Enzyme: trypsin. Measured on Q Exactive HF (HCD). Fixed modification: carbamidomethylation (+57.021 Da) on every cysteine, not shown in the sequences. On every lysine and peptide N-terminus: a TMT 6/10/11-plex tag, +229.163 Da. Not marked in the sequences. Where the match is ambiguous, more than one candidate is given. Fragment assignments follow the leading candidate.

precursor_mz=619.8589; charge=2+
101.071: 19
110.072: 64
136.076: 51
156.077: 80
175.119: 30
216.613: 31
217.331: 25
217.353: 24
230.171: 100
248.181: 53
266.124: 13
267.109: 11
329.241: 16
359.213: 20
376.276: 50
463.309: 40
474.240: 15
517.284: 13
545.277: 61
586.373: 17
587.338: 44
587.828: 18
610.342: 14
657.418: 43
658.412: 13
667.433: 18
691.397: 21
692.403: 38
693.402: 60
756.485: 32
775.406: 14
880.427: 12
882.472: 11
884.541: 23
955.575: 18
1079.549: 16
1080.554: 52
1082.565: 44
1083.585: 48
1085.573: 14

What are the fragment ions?
imm Q 101.071, imm H 110.072, y1 156.077, whole tag 230.171, y2-H2O 266.124, y2-NH3 267.109, b1 329.241, b4 586.373, b5 657.418, b6 756.485, b7 884.541, b8 955.575

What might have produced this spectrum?
VVSAAVQAQH
Confidence: 0.99

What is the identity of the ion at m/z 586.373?
The peak at m/z 586.373 belongs to b4, i.e. the first 4 residues (VVSA), charge 1+.

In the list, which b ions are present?
b1, b4, b5, b6, b7 and b8.

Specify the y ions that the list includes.
y1.